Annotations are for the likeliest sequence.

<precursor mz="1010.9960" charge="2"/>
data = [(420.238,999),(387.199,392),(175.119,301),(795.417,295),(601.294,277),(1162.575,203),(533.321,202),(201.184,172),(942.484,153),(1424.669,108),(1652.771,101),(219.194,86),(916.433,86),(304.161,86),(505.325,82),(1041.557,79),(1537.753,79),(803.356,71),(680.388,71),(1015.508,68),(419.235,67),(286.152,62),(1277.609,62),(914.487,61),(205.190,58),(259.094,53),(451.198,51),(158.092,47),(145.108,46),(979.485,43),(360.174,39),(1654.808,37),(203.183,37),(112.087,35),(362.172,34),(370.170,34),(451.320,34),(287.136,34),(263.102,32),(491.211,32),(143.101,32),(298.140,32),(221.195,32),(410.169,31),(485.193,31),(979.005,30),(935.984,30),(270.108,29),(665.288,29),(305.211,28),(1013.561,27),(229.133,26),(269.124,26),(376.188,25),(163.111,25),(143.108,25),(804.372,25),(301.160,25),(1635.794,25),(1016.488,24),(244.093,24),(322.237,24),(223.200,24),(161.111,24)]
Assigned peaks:
  175.119 y1
  304.161 y2
  451.198 y3
  665.288 y5
  420.238 b1
  533.321 b2
  680.388 b3
  795.417 b4
  942.484 b5
  1041.557 b6
  158.092 y1-NH3
  286.152 y2-H2O
  287.136 y2-NH3
  387.199 y3-CH4SO
  601.294 y5-CH4SO
  803.356 y7-CH4SO
  916.433 y8-CH4SO
  1015.508 y9-CH4SO
  1162.575 y10-CH4SO
  1424.669 y12-CH4SO
  1537.753 y13-CH4SO
  505.325 a2
  914.487 a5
  1013.561 a6
  263.102 FD internal
  362.172 DFV internal
  376.188 IFD internal
  410.169 FDF internal
  112.087 immonium R-NH3
  305.211 cleaved tag
First choice: [iTRAQ8plex]-DIFDFVLSDVDM[Oxidation]ER
ID confidence: 0.99
Explained intensity: 74%; Bond coverage: 10 of 13

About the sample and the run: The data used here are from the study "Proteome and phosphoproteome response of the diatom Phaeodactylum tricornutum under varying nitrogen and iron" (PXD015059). The sample under study is from Phaeodactylum tricornutum. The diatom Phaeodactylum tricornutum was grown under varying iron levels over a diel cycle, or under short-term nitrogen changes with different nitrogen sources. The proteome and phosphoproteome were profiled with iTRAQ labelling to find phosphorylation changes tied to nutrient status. Sample conditions: material: cells. Digest: trypsin. Mass spectrometer: LTQ Orbitrap Velos.